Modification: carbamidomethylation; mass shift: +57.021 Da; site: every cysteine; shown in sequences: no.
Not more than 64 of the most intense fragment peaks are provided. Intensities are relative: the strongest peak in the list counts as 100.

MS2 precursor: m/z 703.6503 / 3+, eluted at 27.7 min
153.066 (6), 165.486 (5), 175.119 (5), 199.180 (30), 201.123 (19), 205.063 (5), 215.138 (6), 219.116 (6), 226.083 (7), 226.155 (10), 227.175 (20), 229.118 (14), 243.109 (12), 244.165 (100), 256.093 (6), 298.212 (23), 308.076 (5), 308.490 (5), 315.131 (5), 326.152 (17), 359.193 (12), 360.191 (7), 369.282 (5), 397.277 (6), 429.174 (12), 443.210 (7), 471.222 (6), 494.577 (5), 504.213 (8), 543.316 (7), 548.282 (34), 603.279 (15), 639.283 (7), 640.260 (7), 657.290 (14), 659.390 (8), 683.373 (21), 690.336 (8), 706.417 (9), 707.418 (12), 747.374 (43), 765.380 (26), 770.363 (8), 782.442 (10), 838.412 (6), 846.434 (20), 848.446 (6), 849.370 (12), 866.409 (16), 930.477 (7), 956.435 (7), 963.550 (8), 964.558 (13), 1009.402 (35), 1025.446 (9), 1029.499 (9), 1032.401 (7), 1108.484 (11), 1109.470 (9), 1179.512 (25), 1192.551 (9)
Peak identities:
y2: 244.165
y7: 747.374
y7-CH4SO: 683.373
y8: 846.434
a2: 201.123
b6: 657.290
b2: 229.118
y3: 359.193
int(NQDA): 429.174
y8-CH4SO: 782.442
y2-H2O: 226.155
y6: 690.336
b7: 770.363
b9: 956.435
b6-H2O: 639.283
b6-NH3: 640.260
y5: 543.316
b4: 471.222
int(QDA): 315.131
Leading candidate: VENQDAIDACM[+15.9949]VGM[+15.9949]LADPK
Est. probability: 0.99
Molecular formula: C85H141N23O33S3; Calculated monoisotopic mass: 2107.9224 Da; Precursor mass error: +3.1 ppm; Intensity explained: 41%; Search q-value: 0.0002; Order taken from the database: V1-E2, N3-Q4, D5-A6, D8-A9, C10-M11, L15-A16, P18-K19
Probable co-eluting peptide: IIAVCADDPEFR/2 at m/z 703.34, with y1 175.119, b2 227.175, b3 298.212, y4 548.282, y7 849.370, y8 1009.402, y10 1179.512

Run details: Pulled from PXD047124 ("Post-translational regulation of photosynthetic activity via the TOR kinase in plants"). Source organism: Nicotiana benthamiana. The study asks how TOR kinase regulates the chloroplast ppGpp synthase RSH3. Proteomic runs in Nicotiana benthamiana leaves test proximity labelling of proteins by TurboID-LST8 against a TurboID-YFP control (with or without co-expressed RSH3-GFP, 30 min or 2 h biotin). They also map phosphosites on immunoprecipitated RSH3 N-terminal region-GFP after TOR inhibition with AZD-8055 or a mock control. The sample: material: leaf; treatment: biotin labelling; extract: streptavidin enrichment of biotinylated proteins. Cleaved with trypsin. The mass spectrometer used was Q Exactive, with HCD as the fragmentation method.